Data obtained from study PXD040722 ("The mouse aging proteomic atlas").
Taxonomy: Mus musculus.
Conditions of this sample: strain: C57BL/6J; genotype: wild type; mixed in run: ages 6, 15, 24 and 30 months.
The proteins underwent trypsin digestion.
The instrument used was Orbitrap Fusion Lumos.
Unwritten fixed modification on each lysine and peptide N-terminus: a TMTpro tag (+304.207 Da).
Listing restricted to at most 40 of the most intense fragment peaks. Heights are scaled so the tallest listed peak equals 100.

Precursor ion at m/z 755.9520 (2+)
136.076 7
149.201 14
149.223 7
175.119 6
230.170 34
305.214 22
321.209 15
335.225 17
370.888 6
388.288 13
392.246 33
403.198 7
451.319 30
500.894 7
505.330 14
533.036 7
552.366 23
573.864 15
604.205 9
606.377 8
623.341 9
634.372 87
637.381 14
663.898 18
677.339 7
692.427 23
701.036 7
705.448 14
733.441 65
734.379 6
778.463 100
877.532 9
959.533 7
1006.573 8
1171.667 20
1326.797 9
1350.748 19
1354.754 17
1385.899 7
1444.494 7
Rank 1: SIEVPETK (99%)
Formula: C55[13C]14H117N11[15N]4O21
Monoisotopic mass: 1509.8900 Da
Cleavages seen: 6 of 7
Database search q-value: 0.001
From protein: Titin (Ttn, A2ASS6)
Residues: 2896-2903
Taxon: Mus musculus
Measured neutral mass: 1509.889 Da
Residues the ladder does not order: P5-E6
Explained peaks:
136.076 7 unknown
149.201 14 unknown
149.223 7 unknown
175.119 6 unknown
230.170 34 unknown
305.214 22 intact tag
321.209 15 unknown
335.225 17 unknown
370.888 6 unknown
388.288 13 unknown
392.246 33 b1
403.198 7 unknown
451.319 30 y1
500.894 7 unknown
505.330 14 b2
533.036 7 unknown
552.366 23 y2
573.864 15 unknown
604.205 9 unknown
606.377 8 a3
623.341 9 unknown
634.372 87 b3
637.381 14 unknown
663.898 18 unknown
677.339 7 unknown
692.427 23 unknown
701.036 7 unknown
705.448 14 a4
733.441 65 b4
734.379 6 unknown
778.463 100 y4
877.532 9 y5
959.533 7 b6
1006.573 8 y6
1171.667 20 unknown
1326.797 9 unknown
1350.748 19 unknown
1354.754 17 unknown
1385.899 7 unknown
1444.494 7 unknown